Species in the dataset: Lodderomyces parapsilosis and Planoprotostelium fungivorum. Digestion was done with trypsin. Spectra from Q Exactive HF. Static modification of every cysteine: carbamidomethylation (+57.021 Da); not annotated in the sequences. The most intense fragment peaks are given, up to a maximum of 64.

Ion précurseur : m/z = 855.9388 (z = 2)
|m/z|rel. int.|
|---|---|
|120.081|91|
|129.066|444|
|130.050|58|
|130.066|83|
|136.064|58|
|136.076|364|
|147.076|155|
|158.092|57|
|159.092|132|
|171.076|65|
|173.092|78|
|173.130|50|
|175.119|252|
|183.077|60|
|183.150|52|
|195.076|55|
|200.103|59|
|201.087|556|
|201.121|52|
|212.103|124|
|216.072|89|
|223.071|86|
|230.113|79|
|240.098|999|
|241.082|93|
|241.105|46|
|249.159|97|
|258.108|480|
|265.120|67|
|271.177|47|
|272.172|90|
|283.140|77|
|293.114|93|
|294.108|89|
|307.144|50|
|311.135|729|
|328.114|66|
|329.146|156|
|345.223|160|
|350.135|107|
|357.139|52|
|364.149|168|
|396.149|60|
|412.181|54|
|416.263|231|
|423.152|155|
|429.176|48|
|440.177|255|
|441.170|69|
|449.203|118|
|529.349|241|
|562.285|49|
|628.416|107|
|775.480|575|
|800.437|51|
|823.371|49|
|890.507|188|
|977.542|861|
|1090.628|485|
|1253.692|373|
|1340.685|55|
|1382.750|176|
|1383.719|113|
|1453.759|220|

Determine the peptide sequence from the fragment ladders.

Converting the precursor at m/z 855.9388 (2+) to neutral mass gives 1709.863 Da.

y ions, from the C-terminus, starting at water plus a proton (19.018):
y1 175.119: +156.101 = R
y3 345.223: +170.104 = perhaps A + V, or G + L/I (order unknown)
y4 416.263: +71.040 = A
y5 529.349: +113.086 = L/I
y6 628.416: +99.067 = V
y7 775.480: +147.064 = F
y8 890.507: +115.027 = D
y9 977.542: +87.035 = S
y10 1090.628: +113.086 = L/I
y11 1253.692: +163.064 = Y
y12 1382.750: +129.058 = E
Between the last y ion and the whole peptide (MH+): 328.12 = a gap (residues unknown)

Series: b; read from: N-terminus; start: a proton (1.007):
b2 258.108: +257.101 = perhaps A + W, or C(+57.02) + P, or E + Q (order unknown)
b3 329.146: +71.038 = A

Reading, N- to C-terminus: [257.101]AEYLSDFVLA[170.104]R (unresolved stretches are given as masses). I and L are not distinguished.

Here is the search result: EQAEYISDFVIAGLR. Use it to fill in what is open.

- EQ: calculated 257.101, observed 257.101
- GL: calculated 170.106, observed 170.104
The peptide's calculated mass is 1709.862 Da.

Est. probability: 99%
Fragment assignments: 240.098 b2-H2O, 977.542 y9, 311.135 b3-H2O, 775.480 y7, 201.087 internal AE, 1090.628 y10, 258.108 b2, 129.066 internal AG, 1253.692 y11, 136.076 imm Y, 440.177 b4-H2O, 175.119 y1, 529.349 y5, 416.263 y4, 1453.759 y13, 890.507 y8, 1382.750 y12, 364.149 internal AEY, 345.223 y3, 329.146 b3, 449.203 internal SDFV, 350.135 internal SDF, 628.416 y6, 293.114 internal EY, 241.082 b2-NH3, 120.081 imm F, 230.113 a2, 173.092 internal AE-CO, 265.120 internal EY-CO, 183.077 internal AE-H2O, 200.103 internal QA, 158.092 y1-NH3, 271.177 y2-NH3